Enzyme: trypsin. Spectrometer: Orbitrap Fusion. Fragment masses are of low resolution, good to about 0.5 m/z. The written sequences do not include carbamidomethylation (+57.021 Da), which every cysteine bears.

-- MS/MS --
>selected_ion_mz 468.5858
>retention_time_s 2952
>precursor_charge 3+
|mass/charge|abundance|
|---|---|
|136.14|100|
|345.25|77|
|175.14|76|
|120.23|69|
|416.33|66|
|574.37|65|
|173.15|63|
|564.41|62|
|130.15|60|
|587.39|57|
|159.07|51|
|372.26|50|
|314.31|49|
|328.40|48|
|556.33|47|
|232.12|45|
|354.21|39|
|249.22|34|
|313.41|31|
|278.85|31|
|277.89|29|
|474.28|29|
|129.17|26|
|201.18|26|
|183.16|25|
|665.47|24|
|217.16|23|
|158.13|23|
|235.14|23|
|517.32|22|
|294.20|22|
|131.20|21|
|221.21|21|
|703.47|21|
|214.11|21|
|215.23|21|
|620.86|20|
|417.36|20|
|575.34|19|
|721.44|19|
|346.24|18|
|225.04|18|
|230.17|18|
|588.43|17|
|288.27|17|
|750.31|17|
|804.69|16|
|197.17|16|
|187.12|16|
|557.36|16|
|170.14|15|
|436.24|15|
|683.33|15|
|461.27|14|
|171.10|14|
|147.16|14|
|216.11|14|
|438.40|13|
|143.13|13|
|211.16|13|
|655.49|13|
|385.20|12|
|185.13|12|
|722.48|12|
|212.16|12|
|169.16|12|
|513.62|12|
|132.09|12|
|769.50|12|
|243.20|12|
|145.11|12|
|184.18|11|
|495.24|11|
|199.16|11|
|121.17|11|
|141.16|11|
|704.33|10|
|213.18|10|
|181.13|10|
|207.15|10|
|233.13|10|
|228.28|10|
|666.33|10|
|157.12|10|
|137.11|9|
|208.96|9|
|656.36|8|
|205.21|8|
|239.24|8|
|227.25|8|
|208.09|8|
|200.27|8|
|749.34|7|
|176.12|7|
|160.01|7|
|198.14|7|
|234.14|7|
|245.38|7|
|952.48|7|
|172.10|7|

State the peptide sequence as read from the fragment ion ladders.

A neutral mass of 1402.736 Da follows from the precursor at m/z 468.5858 with charge 3+.

y ladder (C-terminus first), start = water + proton (19.018):
y1 175.14: +156.12 = R
y2 288.27: +113.13 = L/I
y3 345.25: +56.98 = G
y4 416.33: +71.08 = A
y5 517.32: +100.99 = T
y6 574.37: +57.05 = G
y7 721.44: +147.07 = F
Remainder from the last y ion to MH+: 682.30 = an unresolved gap

b ions read from the N-terminal end; the starting point is a proton (1.007):
b2 235.14: +234.13 = possibly A + Y, or F + S, or H + P, or M(+15.99) + S (order not shown)
b3 372.26: +137.12 = H
b? 683.33: +311.07 = an unresolved gap

Sequence with mass gaps: <gap 234.13>H<gap 311.07>FGTAGLR. I and L are not distinguished.

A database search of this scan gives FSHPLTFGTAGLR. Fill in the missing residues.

FS accounts for the 234.13 gap (calc. 234.100).
PLT accounts for the 311.07 gap (calc. 311.185).
Its calculated mass is 1402.736 Da, and the precursor gives 1402.736.

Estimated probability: 0.99
Ions assigned: imm(F) (120.23) | y1-H2O (157.12) | y1-NH3 (158.13) | y3 2+ (173.15) | y1 (175.14) | a2 (207.15) | b2-H2O (217.16) | b2 (235.14) | y2 (288.27) | y3 (345.25) | b3-H2O (354.21) | b3 (372.26) | y4 (416.33) | y4 13C (417.36) | y5 (517.32) | y6 (574.37) | y6 13C (575.34) | b6 (683.33) | y7 (721.44)